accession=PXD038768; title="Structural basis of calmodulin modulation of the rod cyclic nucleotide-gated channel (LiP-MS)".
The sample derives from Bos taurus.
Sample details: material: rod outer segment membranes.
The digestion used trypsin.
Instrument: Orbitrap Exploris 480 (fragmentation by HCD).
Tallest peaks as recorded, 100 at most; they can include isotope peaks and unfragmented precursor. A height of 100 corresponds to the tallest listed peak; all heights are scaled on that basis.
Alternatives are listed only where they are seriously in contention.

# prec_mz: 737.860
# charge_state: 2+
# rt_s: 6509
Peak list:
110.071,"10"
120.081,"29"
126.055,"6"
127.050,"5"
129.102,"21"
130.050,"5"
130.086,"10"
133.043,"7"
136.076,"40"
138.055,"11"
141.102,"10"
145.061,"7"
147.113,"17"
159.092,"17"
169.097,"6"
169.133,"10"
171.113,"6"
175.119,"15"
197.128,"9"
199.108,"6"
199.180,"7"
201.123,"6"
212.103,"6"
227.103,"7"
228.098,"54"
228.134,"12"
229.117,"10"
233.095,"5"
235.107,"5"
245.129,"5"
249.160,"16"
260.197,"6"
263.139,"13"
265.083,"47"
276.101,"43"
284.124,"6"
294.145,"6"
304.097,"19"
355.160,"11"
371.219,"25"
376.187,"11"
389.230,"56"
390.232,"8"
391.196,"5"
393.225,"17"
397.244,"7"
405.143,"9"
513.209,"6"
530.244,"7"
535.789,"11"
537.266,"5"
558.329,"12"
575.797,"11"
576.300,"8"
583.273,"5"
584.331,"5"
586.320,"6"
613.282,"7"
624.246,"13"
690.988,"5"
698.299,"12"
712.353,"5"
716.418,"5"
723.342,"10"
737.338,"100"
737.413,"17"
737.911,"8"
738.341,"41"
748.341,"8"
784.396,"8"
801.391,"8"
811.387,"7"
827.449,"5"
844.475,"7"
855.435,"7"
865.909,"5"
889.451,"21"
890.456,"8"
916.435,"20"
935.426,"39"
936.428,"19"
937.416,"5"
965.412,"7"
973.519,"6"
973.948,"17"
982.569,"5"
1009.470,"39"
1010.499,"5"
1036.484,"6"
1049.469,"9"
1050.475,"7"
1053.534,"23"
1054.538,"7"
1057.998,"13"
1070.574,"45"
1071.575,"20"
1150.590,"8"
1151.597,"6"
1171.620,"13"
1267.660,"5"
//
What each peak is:
1070.574	y(9)
276.101	a(2)
129.102	y(1)-H2O
1071.575	y(9) 13C
304.097	b(2)
147.113	y(1)
1171.620	y(10)
535.789	y(9)++
130.086	y(1)-NH3
405.143	b(3)
145.061	a(1)
844.475	y(7)
973.519	y(8)
260.197	y(2)
827.449	y(7)-NH3
716.418	y(6)
Possible sequences: {"(+57.02)-DMTPEQLDDILK": "50%", "D(+57.02)MTPEQLDDILK": "15%", "DM(+57.02)TPEQLDDILK": "10%", "another sequence or form": "25%"}
Same sequence; the site is what is uncertain.
Observed mass: 1473.705 Da